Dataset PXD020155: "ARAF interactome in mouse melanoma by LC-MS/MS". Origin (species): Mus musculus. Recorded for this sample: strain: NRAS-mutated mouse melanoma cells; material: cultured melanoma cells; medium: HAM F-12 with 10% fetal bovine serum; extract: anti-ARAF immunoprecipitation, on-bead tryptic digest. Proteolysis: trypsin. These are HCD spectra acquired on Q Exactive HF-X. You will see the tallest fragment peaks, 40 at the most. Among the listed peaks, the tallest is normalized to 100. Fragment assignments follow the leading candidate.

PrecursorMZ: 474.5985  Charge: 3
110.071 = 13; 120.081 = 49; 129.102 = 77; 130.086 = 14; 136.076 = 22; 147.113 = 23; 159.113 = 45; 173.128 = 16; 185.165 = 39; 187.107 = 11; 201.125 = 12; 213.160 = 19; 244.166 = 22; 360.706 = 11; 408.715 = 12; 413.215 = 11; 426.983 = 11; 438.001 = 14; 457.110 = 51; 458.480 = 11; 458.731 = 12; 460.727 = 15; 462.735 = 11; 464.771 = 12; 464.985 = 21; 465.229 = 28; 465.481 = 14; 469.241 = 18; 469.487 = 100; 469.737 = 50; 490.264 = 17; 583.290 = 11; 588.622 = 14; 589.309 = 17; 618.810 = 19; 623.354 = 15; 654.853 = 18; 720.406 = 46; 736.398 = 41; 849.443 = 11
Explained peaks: 110.07 [imm H]; 129.10 [y1-H2O]; 130.09 [y1-NH3]; 147.11 [y1]; 173.13 [a2]; 201.13 [b2]; 360.71 [y6^2]; 413.22 [y3]; 623.35 [y5]; 654.85 [y11^2]; 720.41 [y6]; 849.44 [y7]
Suggested sequence: LSMLKEPPLHEK
Confidence: 99%
Mods: none | Elemental formula: C64H108N16O18S | Calculated monoisotopic mass: 1420.7748 Da | Precursor error: -0.8 ppm | Share of listed intensity explained: 27% | Bond coverage: 7 of 11 | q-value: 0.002 | From protein: E3 ubiquitin-protein ligase MYCBP2 (Mycbp2, Q7TPH6) | Protein positions: 3193-3204 | Species: Mus musculus | Observed mass: 1420.774 Da | Cleavage: one end was not made by the enzyme